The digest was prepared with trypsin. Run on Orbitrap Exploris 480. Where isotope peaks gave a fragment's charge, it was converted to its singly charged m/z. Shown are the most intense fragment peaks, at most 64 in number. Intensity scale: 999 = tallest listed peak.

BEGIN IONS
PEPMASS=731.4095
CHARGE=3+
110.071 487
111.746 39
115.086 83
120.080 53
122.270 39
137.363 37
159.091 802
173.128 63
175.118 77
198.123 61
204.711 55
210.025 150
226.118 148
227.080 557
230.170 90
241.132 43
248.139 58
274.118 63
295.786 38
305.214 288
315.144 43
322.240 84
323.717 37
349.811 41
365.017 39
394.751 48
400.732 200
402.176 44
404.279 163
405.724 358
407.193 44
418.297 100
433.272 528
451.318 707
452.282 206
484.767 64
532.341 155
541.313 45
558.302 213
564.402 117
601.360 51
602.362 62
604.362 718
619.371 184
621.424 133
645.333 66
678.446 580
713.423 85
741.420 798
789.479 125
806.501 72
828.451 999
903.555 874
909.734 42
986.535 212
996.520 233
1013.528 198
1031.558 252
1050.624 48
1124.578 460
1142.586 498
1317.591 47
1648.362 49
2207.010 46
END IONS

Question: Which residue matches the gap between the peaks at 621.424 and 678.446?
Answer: The spacing of 57.022 matches glycine (G), whose residue mass is 57.021.

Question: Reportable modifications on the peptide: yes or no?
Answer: Yes, namely a TMTpro tag on the N-terminus and a TMTpro tag on K14.

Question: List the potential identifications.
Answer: [TMTpro]-IGEHSWQFPQGGIK[TMTpro] (near certain)

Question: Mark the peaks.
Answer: {"b5": 828.451, "y6": 903.555, "imm(W)": 159.091, "b4": 741.420, "b3": 604.362, "y1": 451.318, "y4": 678.446, "b7": 1142.586, "imm(H)": 110.071, "b7-H2O": 1124.578, "b5-H2O++": 405.724, "tag ion": 305.214, "b6-H2O": 996.520, "y6++": 452.282, "int PQ": 226.118, "y3": 621.424, "y5-NH3": 789.479, "y2": 564.402, "b1": 418.297, "a4": 713.423, "y5": 806.501, "b8++": 645.333, "int SW": 274.118, "int PQ-CO": 198.123, "imm(F)": 120.080, "y7": 1050.624, "int SWQ": 402.176, "int WQ": 315.144}

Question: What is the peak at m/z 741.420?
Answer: The peak at m/z 741.420 is assigned to b4, which represents the first 4 residues (IGEH), charge 1+.

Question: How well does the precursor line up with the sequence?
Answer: Against the calculated m/z of 731.4084, the error is +1.4 ppm.

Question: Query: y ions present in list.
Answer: y1, y2, y3, y4, y5, y6 and y7.

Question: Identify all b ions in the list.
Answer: b1, b3, b4, b5, b7 and b8.